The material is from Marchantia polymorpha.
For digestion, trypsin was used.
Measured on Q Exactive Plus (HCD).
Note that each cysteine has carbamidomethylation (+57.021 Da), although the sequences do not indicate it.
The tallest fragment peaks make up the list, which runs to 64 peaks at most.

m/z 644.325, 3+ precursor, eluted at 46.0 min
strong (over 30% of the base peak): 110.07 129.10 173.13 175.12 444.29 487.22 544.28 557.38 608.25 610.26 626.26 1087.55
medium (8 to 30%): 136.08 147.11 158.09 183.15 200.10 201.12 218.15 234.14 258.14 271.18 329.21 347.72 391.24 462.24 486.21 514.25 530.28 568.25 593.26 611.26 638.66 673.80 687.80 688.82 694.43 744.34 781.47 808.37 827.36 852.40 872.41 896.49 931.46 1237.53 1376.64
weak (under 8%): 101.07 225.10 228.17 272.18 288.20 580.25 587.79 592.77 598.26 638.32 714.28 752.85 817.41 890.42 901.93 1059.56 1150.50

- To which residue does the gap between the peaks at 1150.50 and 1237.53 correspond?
  The residue mass of serine (S) is 87.03, which matches the gap of 87.03.

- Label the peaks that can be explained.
  y1 +R 175.12 | y4 +GIV 444.29 | y5 +L 557.38 | y6 +H 694.43 | y6^2 347.72 | y7 +S 781.47 | y7^2 391.24 | y8 +D 896.49 | y9 +Y 1059.56 | y9^2 530.28 | y10^2 +D 587.79 | y12 +SD 1376.64 | y12^2 688.82 | y13^2 +Q 752.85 | y15^2 +AQ 852.40 | y16^2 +V 901.93 | b2 +KV 228.17 | b8 872.41 | b10 +YD 1150.50 | b11 +S 1237.53 | b12^2 +H 687.80 | b13^2 +L 744.34 | y1-NH3 158.09 | y14-NH3^2 808.37 | b11-H2O^2 610.26 | parent-H2O^3 638.32 | parent-NH3^3 638.66 | int(AQ) 200.10 | int(SH) 225.10 | immonium Q 101.07 | immonium H 110.07 | immonium Y 136.08

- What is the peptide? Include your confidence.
  KVAQQSDDYDSHLGIVR
Confidence: almost certain, 98%

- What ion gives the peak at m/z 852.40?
  You are looking at y15^2 at m/z 852.40, which corresponds to the last 15 residues (AQQSDDYDSHLGIVR), charge 2+.

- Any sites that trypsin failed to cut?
  Yes, 1: after K1.

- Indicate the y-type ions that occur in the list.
  y1, y4, y5, y6, y7, y8, y9, y10, y12, y13, y15 and y16.